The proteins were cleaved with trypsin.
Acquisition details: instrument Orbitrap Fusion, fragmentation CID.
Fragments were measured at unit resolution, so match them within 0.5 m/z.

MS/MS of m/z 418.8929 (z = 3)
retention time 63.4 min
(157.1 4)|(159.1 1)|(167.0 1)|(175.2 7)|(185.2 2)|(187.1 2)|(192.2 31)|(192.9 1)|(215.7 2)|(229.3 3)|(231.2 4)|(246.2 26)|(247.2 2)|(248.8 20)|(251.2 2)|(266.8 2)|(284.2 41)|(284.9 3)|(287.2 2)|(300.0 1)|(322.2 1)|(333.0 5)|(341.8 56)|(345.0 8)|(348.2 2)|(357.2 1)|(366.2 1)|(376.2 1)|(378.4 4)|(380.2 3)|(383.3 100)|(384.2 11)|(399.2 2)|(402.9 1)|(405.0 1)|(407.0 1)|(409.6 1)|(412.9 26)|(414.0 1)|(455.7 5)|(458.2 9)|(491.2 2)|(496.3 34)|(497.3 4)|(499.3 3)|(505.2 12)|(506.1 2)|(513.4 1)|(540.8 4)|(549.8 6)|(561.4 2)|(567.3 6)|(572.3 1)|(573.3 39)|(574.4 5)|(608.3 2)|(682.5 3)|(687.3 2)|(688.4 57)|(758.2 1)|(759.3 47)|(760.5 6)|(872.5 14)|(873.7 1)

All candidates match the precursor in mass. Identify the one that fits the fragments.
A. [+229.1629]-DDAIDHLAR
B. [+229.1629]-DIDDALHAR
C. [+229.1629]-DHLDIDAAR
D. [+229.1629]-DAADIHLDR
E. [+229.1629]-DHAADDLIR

Candidate B.

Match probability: 0.99
Assigned peaks:
175.2,y1
246.2,y2
383.3,y3
192.2,y3++
496.3,y4
248.8,y4++
567.3,y5
284.2,y5++
682.5,y6
341.8,y6++
399.2,y7++
455.7,y8++
458.2,b2
573.3,b3
688.4,b4
759.3,b5
380.2,b5++
872.5,b6
505.2,b7++
540.8,b8++
157.1,y1-H2O
345.0,b4++ or b1
412.9,p-H2O+++
384.2,y3 iso1
497.3,y4 iso1
574.4,b3 iso1
873.7,b6 iso1